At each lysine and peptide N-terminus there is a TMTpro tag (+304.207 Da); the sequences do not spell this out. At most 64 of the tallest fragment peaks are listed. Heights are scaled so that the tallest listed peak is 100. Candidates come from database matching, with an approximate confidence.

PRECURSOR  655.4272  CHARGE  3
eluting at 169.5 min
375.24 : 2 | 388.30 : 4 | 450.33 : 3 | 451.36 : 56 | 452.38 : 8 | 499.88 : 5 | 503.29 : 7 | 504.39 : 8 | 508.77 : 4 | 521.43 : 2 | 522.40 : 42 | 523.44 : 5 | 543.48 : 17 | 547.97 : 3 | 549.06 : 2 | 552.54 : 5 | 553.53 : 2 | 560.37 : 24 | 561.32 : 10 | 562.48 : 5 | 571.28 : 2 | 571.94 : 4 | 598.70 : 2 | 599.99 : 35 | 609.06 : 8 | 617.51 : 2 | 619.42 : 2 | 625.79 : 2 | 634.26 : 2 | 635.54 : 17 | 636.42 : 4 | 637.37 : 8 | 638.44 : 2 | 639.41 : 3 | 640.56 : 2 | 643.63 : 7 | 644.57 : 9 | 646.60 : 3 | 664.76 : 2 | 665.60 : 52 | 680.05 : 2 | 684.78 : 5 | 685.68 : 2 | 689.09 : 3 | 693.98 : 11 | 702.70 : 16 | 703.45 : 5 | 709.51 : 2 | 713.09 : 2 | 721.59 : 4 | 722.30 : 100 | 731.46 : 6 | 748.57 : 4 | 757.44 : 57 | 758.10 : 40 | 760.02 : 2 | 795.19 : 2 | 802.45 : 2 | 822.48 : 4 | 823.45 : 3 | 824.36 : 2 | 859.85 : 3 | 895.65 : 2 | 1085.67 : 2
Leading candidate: AALLETLSLLLAK (99%)
Modified residues: only the fixed ones; Mass error: +1.0 ppm; Explained intensity: 73%; Bond coverage: 9 of 12; From protein: Stalled ribosome sensor GCN1 (GCN1, Q92616); Location: 2324-2336; Species: Homo sapiens; Observed mass: 1963.260 Da; Residues the ladder does not order: A2-L3, T6-S8
Identified fragments:
451.36 → y1
504.39 → y2-H2O
522.40 → y2
523.44 → y2 isotope
543.48 → b8-H2O++
552.54 → b8++
560.37 → b3
561.32 → b3 isotope
599.99 → b9-H2O++
609.06 → b9++
617.51 → y3-H2O
635.54 → y3
636.42 → y3 isotope
646.60 → y9++
665.60 → b10++
693.98 → y10-H2O++
702.70 → y10++
722.30 → b11++
748.57 → y4
757.44 → b12++
795.19 → y12++
802.45 → b5

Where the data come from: Sample organism: Homo sapiens. Recorded for this sample: strain: HEK293T; material: cultured cells; extract: AHA-labelled newly synthesized proteins, streptavidin enrichment. The sample was digested using trypsin. Fragment spectra were generated by CID and measured on Orbitrap Fusion Lumos. Expect fragment mass errors of up to 0.5 m/z.